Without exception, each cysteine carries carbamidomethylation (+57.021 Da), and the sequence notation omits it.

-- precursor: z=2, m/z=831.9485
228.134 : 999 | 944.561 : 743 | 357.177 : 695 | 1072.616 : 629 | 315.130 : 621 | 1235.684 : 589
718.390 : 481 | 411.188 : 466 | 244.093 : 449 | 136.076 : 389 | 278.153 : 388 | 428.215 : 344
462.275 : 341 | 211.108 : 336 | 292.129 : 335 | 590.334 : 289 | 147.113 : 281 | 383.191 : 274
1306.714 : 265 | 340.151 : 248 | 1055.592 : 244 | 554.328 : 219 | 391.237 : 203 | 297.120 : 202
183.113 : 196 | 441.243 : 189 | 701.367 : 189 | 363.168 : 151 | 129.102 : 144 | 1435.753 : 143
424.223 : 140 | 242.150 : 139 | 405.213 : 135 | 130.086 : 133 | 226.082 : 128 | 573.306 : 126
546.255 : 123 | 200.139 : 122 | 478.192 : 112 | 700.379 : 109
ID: LNEAYQILQTALKTG
Chance of being right: 0.90
Mods: none; Calculated monoisotopic mass: 1661.8988 Da; Precursor mass error: -9.8 ppm; Matched intensity: 77%; Backbone bonds with an ion: 7 of 14; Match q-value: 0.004; Residues the ladder does not order: L1-N2, T10-G15
Ions assigned: 136.076 immonium Y; 200.139 a2; 211.108 b2-NH3; 226.082 int(NE-H2O); 228.134 b2; 242.150 int(QI); 244.093 int(NE); 292.129 int(YQ); 297.120 int(NEA-H2O); 315.130 int(NEA); 340.151 b3-NH3; 357.177 b3; 405.213 int(YQI); 411.188 b4-NH3; 428.215 b4; 478.192 int(NEAY); 573.306 y6-NH3; 590.334 y6; 700.379 y7-H2O; 701.367 y7-NH3; 718.390 y7; 944.561 y9; 1055.592 y10-NH3; 1072.616 y10; 1235.684 y11; 1306.714 y12; 1435.753 y13

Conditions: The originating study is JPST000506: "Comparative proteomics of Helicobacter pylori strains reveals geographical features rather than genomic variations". Sample conditions: organism: Helicobacter pylori. The peptides result from digestion with trypsin.